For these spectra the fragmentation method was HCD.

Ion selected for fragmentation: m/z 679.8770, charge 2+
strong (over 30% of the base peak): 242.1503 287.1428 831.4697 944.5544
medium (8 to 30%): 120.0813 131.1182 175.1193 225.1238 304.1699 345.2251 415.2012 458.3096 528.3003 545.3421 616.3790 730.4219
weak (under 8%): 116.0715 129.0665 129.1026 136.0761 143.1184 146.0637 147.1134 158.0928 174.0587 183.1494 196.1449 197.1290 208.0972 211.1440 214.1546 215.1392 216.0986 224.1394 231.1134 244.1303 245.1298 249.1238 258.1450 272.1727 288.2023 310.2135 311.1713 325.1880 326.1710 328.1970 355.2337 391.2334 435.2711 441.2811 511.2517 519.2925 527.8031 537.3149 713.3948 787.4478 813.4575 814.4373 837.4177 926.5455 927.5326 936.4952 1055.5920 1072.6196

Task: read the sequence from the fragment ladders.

The 2+ precursor at m/z 679.8770 corresponds to a neutral mass of 1357.739 Da.

Starting from water plus a proton (19.018), the y series reads from the C-terminus:
y1 175.1193: +156.1015 = R
y2 288.2023: +113.0830 = L/I
y3 345.2251: +57.0228 = G
y4 458.3096: +113.0845 = L/I
y5 545.3421: +87.0325 = S
y6 616.3790: +71.0369 = A
y7 730.4219: +114.0429 = N
y8 831.4697: +101.0478 = T
y9 944.5544: +113.0847 = L/I
y10 1072.6196: +128.0652 = Q
From the last y ion up to MH+: 286.13 = unidentified residues

b ions: N-terminus first, starting mass one proton (1.007):
b1 174.0587: +173.0514 = M with the terminal +42.01
b2 287.1428: +113.0841 = L/I
b3 415.2012: +128.0584 = Q

The matched sequence, (ac)-MLQITNASLGLR, has a theoretical mass of 1357.739 Da. These steps cannot tell L from I.

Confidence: 99%
Annotated peaks: 175.12 (y1), 288.20 (y2), 345.23 (y3), 458.31 (y4), 545.34 (y5), 616.38 (y6), 730.42 (y7), 831.47 (y8), 944.55 (y9), 1072.62 (y10), 174.06 (b1), 287.14 (b2), 415.20 (b3), 158.09 (y1-NH3), 328.20 (y3-NH3), 441.28 (y4-NH3), 713.39 (y7-NH3), 813.46 (y8-H2O), 814.44 (y8-NH3), 926.55 (y9-H2O), 927.53 (y9-NH3), 1055.59 (y10-NH3), 527.80 (y10-H2O 2+), 528.30 (y10-NH3 2+), 146.06 (a1), 197.13 (internal-IT-H2O), 214.15 (internal-LQ-CO), 215.14 (internal-IT), 216.10 (internal-TN), 242.15 (internal-LQ), 258.15 (internal-SLG), 355.23 (internal-LQI)